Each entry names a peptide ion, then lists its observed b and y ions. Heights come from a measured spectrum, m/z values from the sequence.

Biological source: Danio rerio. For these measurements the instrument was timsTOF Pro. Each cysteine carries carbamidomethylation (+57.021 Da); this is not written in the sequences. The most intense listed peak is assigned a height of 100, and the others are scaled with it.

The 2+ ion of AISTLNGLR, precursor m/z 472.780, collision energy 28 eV
288.203 30 y2
345.224 36 y3
459.267 27 y4
486.292 15 b5
572.352 24 y5
673.399 22 y6
760.431 100 y7
770.441 5 b8
873.515 6 y8

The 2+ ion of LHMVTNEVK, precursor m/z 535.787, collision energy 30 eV
246.181 27 y2
251.150 55 b2
375.224 23 y3
382.191 83 b3
481.259 41 b4
489.267 19 y4
582.307 22 b5
590.314 45 y5
689.383 61 y6
696.350 22 b6
820.423 100 y7
825.392 36 b7
924.461 21 b8
957.482 10 y8

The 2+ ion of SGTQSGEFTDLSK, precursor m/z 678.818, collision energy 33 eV
234.145 24 y2
246.108 27 b3
347.229 41 y3
374.167 36 b4
461.199 33 b5
462.256 84 y4
518.221 19 b6
563.304 59 y5
647.263 33 b7
710.372 54 y6
839.415 33 y7
895.379 22 b9
896.436 100 y8
983.468 30 y9
1010.406 6 b10
1111.527 13 y10

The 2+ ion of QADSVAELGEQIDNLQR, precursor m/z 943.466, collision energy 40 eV
200.103 6 b2
303.178 42 y2
315.130 60 b3
402.162 51 b4
416.262 21 y3
501.230 30 b5
530.305 29 y4
572.267 29 b6
645.331 100 y5
701.310 23 b7
758.416 43 y6
814.394 43 b8
871.416 6 b9
886.474 26 y7
1000.458 27 b10
1015.517 17 y8
1072.538 72 y9
1128.517 6 b11
1185.622 7 y10
1241.601 35 b12
1314.665 6 y11
1356.628 26 b13
1385.702 29 y12

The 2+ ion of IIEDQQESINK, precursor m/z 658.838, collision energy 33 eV
227.175 44 b2
261.156 52 y2
356.218 24 b3
374.240 42 y3
461.272 76 y4
471.245 21 b4
590.314 68 y5
599.304 51 b5
718.373 44 y6
727.362 28 b6
846.432 52 y7
856.405 37 b7
943.437 55 b8
961.458 62 y8
1090.501 100 y9
1203.585 21 y10